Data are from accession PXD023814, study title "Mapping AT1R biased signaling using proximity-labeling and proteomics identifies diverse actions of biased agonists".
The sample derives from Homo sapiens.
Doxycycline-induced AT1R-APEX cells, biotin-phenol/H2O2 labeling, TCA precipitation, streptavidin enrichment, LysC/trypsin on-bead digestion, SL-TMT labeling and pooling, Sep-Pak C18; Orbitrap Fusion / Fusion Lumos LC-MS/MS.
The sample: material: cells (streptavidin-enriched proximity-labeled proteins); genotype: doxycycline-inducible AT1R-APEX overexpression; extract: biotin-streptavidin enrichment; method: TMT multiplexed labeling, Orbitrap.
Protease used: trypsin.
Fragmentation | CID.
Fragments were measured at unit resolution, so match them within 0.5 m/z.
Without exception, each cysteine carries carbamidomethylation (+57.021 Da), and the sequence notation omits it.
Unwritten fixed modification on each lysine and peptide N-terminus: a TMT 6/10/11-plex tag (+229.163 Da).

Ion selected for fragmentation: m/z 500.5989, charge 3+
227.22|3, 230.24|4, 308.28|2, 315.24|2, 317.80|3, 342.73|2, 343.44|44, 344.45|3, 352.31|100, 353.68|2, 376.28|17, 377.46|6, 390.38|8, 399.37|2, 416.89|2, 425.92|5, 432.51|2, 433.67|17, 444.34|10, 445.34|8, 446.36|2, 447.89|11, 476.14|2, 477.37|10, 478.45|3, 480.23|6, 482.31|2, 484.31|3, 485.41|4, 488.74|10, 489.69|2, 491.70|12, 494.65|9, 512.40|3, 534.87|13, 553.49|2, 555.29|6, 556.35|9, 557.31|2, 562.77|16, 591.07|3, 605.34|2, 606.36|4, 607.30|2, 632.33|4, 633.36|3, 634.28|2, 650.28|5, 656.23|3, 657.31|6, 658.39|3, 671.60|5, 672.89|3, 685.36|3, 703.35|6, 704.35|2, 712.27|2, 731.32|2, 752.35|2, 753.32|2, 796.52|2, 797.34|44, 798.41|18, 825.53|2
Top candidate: DMSSFPETK
Estimated confidence: very strong, 99%
Molecular formula: C60[13C]8H108N12[15N]2O21S
Precursor error: +0.4 ppm
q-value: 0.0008
Observed mass: 1498.775 Da
Matched peaks:
352.31,y4++
797.34,b5
343.44,y4-H2O++
798.41,b5 13C
376.28,y1
562.77,b8++
447.89,b6++
477.37,y2
494.65,precursor-H2O+++
377.46,y1 13C
703.35,y4
650.28,b4
425.92,y5++
606.36,y3
478.45,y2 13C
704.35,y4 13C
607.30,y3 13C